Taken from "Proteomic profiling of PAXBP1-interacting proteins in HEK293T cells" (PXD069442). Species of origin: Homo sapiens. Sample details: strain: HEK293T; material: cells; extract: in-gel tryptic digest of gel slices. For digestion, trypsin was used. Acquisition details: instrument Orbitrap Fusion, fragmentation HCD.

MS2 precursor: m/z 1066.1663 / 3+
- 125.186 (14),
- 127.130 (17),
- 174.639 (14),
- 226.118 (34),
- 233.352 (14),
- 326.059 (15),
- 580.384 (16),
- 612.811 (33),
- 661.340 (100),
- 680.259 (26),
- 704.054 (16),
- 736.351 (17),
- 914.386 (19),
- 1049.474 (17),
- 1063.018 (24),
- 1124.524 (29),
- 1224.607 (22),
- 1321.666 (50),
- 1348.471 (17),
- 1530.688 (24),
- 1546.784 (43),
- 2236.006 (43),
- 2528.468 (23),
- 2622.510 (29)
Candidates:
1. QNSSSAQGSSSNSGGGSGIPQPPPGMSFYAAKR (60%)
2. other (40%)
Measured neutral mass: 3195.477 Da
What each peak is:
- 125.186 (14) <n/a>,
- 127.130 (17) <n/a>,
- 174.639 (14) <n/a>,
- 226.118 (34) <n/a>,
- 233.352 (14) <n/a>,
- 326.059 (15) <n/a>,
- 580.384 (16) <n/a>,
- 612.811 (33) <y(11)(2+)>,
- 661.340 (100) <y(12)(2+)>,
- 680.259 (26) <n/a>,
- 704.054 (16) <n/a>,
- 736.351 (17) <n/a>,
- 914.386 (19) <n/a>,
- 1049.474 (17) <n/a>,
- 1063.018 (24) <n/a>,
- 1124.524 (29) <n/a>,
- 1224.607 (22) <y(11)>,
- 1321.666 (50) <y(12)>,
- 1348.471 (17) <n/a>,
- 1530.688 (24) <n/a>,
- 1546.784 (43) <y(14)>,
- 2236.006 (43) <n/a>,
- 2528.468 (23) <n/a>,
- 2622.510 (29) <n/a>